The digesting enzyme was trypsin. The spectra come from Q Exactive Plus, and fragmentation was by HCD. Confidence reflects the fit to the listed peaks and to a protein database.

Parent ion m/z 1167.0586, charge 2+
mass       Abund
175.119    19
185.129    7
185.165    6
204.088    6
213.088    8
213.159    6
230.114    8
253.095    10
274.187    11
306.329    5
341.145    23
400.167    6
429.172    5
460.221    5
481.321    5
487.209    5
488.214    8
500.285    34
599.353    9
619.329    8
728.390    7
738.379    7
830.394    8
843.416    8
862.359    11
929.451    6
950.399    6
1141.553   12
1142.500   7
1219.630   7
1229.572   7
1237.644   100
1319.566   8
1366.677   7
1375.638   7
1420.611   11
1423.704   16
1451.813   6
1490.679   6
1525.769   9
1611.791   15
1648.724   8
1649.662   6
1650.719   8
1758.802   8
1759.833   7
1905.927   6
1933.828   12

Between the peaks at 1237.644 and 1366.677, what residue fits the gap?
A residue mass of 129.043, that of glutamate (E), matches the observed gap of 129.033.

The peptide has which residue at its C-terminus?
Arginine, i.e. R.

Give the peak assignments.
175.119: y(1), 213.088: int. PD, 274.187: y(2), 341.145: int. PDQ, 429.172: b(4)-H2O, 488.214: int. FPDQ, 500.285: y(4), 599.353: y(5), 619.329: y(11)++, 728.390: y(6), 843.416: y(7), 950.399: b(9)-NH3, 1219.630: y(11)-H2O, 1237.644: y(11), 1366.677: y(12), 1423.704: y(13), 1490.679: b(14), 1611.791: y(15)

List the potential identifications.
SFPDQFSTGEPPSLDEVPEVR (very high)

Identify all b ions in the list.
b14.

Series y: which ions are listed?
y1, y2, y4, y5, y6, y7, y11, y12, y13 and y15.

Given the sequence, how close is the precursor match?
With a calculated m/z of 1167.0502, the error comes to +7.2 ppm.

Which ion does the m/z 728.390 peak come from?
The peak at m/z 728.390 belongs to y(6), i.e. the last 6 residues (EVPEVR), charge 1+.